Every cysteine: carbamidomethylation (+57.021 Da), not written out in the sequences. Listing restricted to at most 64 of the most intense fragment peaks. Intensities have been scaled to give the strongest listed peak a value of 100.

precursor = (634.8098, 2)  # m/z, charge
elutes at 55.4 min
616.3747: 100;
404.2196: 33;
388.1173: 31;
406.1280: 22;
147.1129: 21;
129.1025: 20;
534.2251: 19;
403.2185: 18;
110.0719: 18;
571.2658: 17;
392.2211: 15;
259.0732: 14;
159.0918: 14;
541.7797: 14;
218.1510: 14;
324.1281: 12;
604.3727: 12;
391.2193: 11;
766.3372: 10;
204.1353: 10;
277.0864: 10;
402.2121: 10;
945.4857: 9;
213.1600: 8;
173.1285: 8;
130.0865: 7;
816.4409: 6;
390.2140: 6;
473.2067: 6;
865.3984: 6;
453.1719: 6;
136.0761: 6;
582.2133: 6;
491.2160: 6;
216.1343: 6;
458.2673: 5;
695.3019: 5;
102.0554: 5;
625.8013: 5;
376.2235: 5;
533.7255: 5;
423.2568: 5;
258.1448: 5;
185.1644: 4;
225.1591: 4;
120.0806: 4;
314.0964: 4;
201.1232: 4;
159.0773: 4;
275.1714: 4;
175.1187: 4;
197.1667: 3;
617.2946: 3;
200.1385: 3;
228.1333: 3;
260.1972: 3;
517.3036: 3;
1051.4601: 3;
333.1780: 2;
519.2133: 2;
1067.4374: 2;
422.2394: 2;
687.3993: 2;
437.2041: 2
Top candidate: DAHEQ[Deamidated]LAVADAK
Confidence: confident, 99%
PTMs: deamidation on Q5
Cleavages seen: 10 of 11
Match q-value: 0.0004
Protein's organism: Gallus gallus
Marked peaks:
102.0554,immonium E
110.0719,immonium H
129.1025,y1-H2O
130.0865,y1-NH3
147.1129,y1
159.0773,a2
200.1385,y2-H2O
201.1232,y2-NH3
218.1510,y2
324.1281,b3
333.1780,y3
404.2196,y4
453.1719,b4
541.7797,y10²⁺
582.2133,b5
625.8013,precursor-H2O²⁺
687.3993,y7
695.3019,b6
766.3372,b7
816.4409,y8
865.3984,b8
945.4857,y9
1051.4601,b10

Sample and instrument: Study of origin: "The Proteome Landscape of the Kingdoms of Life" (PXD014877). Experimental condition: organism: Gallus gallus; fraction: high-pH fraction 7. The sample was digested using trypsin. Instrument and fragmentation method: Q Exactive, HCD.